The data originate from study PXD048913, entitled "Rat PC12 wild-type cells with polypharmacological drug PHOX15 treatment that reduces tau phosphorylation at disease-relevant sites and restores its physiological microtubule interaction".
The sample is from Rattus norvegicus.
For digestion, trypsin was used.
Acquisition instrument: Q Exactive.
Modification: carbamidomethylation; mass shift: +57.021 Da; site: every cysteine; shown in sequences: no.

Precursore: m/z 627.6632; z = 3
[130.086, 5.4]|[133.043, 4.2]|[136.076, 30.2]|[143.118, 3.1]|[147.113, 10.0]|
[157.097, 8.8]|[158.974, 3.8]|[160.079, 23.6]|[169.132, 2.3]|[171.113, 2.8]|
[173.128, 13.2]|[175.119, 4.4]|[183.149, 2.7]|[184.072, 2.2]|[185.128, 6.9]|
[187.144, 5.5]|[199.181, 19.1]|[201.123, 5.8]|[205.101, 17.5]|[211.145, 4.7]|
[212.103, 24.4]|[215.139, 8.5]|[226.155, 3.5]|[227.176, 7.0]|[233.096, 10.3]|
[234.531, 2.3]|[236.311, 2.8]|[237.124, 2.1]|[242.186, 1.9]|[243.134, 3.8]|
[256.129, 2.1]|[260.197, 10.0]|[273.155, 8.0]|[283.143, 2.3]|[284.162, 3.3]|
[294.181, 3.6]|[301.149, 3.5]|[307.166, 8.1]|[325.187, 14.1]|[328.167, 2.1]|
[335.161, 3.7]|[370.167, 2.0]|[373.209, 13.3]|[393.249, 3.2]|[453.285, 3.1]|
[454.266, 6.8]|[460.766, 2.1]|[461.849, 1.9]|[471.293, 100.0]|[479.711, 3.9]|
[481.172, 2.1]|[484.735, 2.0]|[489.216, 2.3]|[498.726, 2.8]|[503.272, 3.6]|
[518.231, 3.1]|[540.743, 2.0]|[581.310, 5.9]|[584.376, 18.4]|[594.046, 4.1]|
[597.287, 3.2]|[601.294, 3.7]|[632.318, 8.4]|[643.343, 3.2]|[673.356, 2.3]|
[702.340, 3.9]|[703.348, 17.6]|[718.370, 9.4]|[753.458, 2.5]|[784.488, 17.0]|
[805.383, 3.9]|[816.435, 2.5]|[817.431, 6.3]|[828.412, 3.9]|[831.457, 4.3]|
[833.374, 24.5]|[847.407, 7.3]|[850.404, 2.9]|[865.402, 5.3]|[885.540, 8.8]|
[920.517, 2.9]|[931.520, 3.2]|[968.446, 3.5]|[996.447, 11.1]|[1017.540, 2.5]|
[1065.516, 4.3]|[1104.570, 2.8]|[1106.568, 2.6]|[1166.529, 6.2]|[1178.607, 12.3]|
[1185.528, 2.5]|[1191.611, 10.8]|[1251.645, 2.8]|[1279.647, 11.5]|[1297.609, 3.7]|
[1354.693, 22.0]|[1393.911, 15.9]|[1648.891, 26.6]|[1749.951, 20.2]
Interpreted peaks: 471.293: y4 | 136.076: immonium Y | 1648.891: y14 | 212.103: int. PN | 1749.951: y15 | 584.376: y5 | 205.101: a2 | 784.488: y7 | 325.187: int. IPN | 173.128: int. SL-CO | 996.447: b8 | 233.096: b2 | 147.113: y1 | 260.197: y2 | 885.540: y8 | 215.139: int. TL | 454.266: y4-NH3 | 201.123: int. SL | 187.144: int. TL-CO | 130.086: y1-NH3 | 211.145: int. IP | 1297.609: b11 | 968.446: a8 | 453.285: y4-H2O | 498.726: b8 2+ | 183.149: int. IP-CO | 816.435: y14-NH3 2+ | 328.167: b3-H2O | 242.186: y2-H2O
Match: MTLDRSEYTSLIPNLK
Estimated confidence: confident, 99%
Alternatives: none
Mods: none; Molecular formula: C82H137N21O27S; Monoisotopic mass: 1879.9713 Da; Mass error: -1.9 ppm; Bonds covered: 8 of 15; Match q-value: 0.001; Order not shown by the fragments: L3-Y8, S10-L11, P13-N14
Another precursor seems to contribute: ILGSGVYSSSVLHGMVFK, charge 3, m/z 627.67; its peaks: 227.176: b2 | 294.181: y2 | 393.249: y3 | 581.310: y5 | 718.370: y6 | 831.457: y7